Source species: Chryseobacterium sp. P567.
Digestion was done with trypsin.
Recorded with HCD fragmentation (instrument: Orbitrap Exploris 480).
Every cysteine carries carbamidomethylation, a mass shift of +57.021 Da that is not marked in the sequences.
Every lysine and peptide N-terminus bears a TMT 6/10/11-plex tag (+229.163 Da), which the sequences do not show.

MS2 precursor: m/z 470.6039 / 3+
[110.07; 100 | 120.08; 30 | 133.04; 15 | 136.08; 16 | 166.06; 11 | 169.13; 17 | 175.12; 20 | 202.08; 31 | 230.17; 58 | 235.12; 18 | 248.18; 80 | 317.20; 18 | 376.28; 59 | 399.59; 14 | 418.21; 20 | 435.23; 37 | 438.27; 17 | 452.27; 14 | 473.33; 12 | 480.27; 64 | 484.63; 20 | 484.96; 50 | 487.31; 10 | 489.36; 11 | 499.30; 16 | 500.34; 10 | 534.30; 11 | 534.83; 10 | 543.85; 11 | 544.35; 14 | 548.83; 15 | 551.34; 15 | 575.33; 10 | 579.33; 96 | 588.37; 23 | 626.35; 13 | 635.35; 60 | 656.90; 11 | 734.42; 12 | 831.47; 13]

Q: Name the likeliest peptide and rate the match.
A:
  SYVPVTVPYR - 99%

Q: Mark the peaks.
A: b3 (579.33), b2 (480.27), y5 (635.35), cleaved tag (230.17), y3 (435.23), y3-NH3 (418.21), y1 (175.12), b1 (317.20), imm. Y (136.08), a3 (551.34), a2 (452.27), y7 (831.47), y6 (734.42), y4 (534.30)

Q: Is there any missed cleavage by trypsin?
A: It has none.